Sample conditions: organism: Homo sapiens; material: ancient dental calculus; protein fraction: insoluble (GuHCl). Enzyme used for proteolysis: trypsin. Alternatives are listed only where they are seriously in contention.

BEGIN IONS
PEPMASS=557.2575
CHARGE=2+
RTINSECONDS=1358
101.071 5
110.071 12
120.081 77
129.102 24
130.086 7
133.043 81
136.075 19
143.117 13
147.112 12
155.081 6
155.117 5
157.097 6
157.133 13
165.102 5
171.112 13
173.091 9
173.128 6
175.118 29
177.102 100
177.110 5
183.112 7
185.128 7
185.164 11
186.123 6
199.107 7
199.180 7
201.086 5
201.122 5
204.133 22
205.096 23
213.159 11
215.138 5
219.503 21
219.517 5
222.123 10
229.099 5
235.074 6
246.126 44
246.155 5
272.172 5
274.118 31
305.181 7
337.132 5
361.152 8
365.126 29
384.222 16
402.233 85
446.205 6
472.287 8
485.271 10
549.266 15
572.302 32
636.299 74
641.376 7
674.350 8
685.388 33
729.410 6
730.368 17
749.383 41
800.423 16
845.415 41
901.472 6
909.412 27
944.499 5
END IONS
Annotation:
120.081  F immonium
129.102  y1-H2O+
130.086  y1-NH3+
133.043  C(cam) immonium
147.112  y1+
171.112  internal PT-CO
173.128  internal LS-CO
177.102  a2+
183.112  internal LS-H2O
186.123  y2-H2O+
199.107  internal PT
201.122  internal LS
204.133  y2+
205.096  b2+
235.074  internal SM(+15.99)
246.126  internal C(+57.02)L-CO
274.118  internal C(+57.02)L
305.181  y3+
337.132  a3+
361.152  internal C(+57.02)LS
365.126  b3+
384.222  y4-H2O+
402.233  y4+
446.205  y8-H2O++
485.271  y5-CH4SO+
549.266  y5+
572.302  y6-CH4SO+
636.299  y6+
685.388  y7-CH4SO+
749.383  y7+
845.415  y8-CH4SO+
909.412  y8+
Sequences that fit:
1. GFC(+57.02)LSM(+15.99)PTGK 99%
Modified residues: carbamidomethylation on C3 and oxidation on M6 | Chemical formula: C47H76N12O15S2 | Backbone bonds with an ion: 8 of 9 | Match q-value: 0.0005